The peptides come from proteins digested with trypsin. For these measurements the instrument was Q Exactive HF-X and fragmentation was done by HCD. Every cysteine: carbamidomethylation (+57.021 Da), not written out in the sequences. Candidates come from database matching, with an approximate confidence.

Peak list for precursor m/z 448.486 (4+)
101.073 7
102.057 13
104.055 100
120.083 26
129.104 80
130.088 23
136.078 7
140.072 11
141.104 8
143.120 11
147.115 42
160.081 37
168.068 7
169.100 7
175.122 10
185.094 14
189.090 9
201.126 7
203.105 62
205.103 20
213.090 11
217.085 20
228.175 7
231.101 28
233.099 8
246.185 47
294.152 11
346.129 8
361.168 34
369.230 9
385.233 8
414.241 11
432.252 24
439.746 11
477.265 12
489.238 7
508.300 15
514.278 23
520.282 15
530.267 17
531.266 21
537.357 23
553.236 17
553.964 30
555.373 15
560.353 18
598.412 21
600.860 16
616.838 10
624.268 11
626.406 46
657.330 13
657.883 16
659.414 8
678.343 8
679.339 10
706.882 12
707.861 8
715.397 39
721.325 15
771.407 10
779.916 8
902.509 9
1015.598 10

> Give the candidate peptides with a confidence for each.
MTEDNGKLDQVKGEVK (prob. 0.99)

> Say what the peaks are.
- imm. Q, 101.073
- imm. E, 102.057
- imm. M, 104.055
- y1-H2O+, 129.104
- y1-NH3+, 130.088
- y1+, 147.115
- a2+, 205.103
- y2-H2O+, 228.175
- b2+, 233.099
- y2+, 246.185
- internal TED, 346.129
- y7-H2O++, 385.233
- y4-H2O+, 414.241
- y4+, 432.252
- y13+++, 477.265
- y9++, 508.300
- y14+++, 520.282
- y15+++, 553.964
- y5+, 560.353
- y11++, 600.860
- y12++, 657.883
- y6+, 659.414
- y13-NH3++, 706.882
- y13++, 715.397
- y14-NH3++, 771.407
- y14++, 779.916
- y8+, 902.509
- y9+, 1015.598